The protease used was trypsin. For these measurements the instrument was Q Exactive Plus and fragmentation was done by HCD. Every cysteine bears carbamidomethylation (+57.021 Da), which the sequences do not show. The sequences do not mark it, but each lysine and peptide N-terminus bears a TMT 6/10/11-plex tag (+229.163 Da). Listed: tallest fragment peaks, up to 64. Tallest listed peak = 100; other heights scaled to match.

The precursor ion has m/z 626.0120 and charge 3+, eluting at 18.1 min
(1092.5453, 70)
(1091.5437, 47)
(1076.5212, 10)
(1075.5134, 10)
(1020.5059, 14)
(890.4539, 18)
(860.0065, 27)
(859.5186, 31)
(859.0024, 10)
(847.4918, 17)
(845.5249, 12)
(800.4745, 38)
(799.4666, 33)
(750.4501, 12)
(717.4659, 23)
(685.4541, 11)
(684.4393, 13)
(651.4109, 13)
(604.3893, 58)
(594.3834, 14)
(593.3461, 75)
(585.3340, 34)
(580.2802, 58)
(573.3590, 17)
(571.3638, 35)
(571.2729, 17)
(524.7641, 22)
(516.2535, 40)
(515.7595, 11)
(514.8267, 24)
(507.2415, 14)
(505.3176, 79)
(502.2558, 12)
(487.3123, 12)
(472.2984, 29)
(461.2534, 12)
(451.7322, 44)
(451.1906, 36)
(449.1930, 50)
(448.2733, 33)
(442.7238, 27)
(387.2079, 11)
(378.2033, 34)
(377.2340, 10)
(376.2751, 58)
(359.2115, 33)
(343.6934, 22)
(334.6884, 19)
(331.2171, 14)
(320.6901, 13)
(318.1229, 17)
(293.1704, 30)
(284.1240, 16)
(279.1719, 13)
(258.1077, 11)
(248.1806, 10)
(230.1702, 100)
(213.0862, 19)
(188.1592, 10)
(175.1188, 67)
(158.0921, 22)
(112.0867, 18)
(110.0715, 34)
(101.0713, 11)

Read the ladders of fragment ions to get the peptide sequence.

Charge 3+ and m/z 626.0120 put the neutral mass of the precursor at 1875.014 Da.

The y series is read from the C-terminus and starts from water plus a proton (19.018):
y1 376.2751: +357.2573 = K(+229.16)
y2 505.3176: +129.0425 = maybe E
y3 604.3893: +99.0717 = V
y4 717.4659: +113.0766 = L/I
y5 845.5249: +128.0590 = Q
From the last y ion to the whole peptide (MH+): 1030.50 = an unread stretch

Reading from the N-terminal end, the b series starts at a proton (1.007):
b1 377.2340: +376.2267 = F with the terminal +229.16
b2 448.2733: +71.0393 = A
b3 585.3340: +137.0607 = H

Between the cleavages of b 585.3340 and y 845.5249, by the precursor mass: 446.17 = an unread stretch

These steps get as far as FAH<446.17>QLV<129.0425>K, leaving the gaps open. Read L as L or I.

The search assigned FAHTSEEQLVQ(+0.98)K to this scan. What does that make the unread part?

- TSEE: calculated 446.165, observed 446.17
- Q(+0.98): calculated 129.043, observed 129.0425
Its calculated mass is 1875.014 Da, and the precursor gives 1875.014.

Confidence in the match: 0.99
Peaks accounted for: imm. Q (101.0713), imm. H (110.0715), cleaved tag (230.1702), b3^2 (293.1704), b4-H2O^2 (334.6884), b4^2 (343.6934), y1 (376.2751), b1 (377.2340), b5-H2O^2 (378.2033), b5^2 (387.2079), b6-H2O^2 (442.7238), b2 (448.2733), b6^2 (451.7322), y2 (505.3176), b7-H2O^2 (507.2415), b7^2 (516.2535), b8-H2O^2 (571.2729), b8^2 (580.2802), b3 (585.3340), y3 (604.3893), y4 (717.4659), y5 (845.5249)